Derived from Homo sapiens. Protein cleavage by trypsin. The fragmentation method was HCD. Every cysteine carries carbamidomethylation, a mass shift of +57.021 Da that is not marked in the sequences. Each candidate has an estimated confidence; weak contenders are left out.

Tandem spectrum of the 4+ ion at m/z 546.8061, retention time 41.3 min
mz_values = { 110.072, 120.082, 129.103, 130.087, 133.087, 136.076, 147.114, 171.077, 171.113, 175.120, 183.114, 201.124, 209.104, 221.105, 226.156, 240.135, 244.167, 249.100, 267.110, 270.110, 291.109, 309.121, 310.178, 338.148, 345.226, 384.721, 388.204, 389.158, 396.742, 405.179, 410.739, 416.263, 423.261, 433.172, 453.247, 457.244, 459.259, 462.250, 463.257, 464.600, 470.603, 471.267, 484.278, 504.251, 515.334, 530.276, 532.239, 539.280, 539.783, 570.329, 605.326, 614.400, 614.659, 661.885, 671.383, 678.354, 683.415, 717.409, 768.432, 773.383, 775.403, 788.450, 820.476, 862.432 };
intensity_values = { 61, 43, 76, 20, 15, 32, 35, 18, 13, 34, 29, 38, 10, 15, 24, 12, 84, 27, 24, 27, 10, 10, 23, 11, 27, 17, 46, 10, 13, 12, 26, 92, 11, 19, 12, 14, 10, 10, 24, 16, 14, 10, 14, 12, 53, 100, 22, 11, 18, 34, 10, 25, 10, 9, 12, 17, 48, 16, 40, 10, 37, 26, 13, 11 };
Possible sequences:
* GGDKVLLHFVQKSPGDYVPK - 0.99
Modified residues: none; Molecular formula: C101H158N26O28; Calculated mass: 2183.1739 Da; Error: +9.8 ppm; Intensity explained: 47%; Cleavages seen: 11 of 19; Species: Homo sapiens
Interpreted peaks: 110.072 (immonium H), 120.082 (immonium F), 129.103 (y1-H2O), 130.087 (y1-NH3), 136.076 (immonium Y), 147.114 (y1), 171.077 (b4-NH3^2), 226.156 (y2-H2O), 244.167 (y2), 270.110 (int(PGD)), 388.204 (y7^2), 410.739 (b8^2), 433.172 (int(PGDY)), 457.244 (b5), 470.603 (b13^3), 484.278 (b9^2), 532.239 (int(PGDYV)), 570.329 (b6), 614.659 (b17^3), 661.885 (b12^2), 678.354 (y6), 683.415 (b7), 775.403 (y7), 820.476 (b8), 862.432 (y8)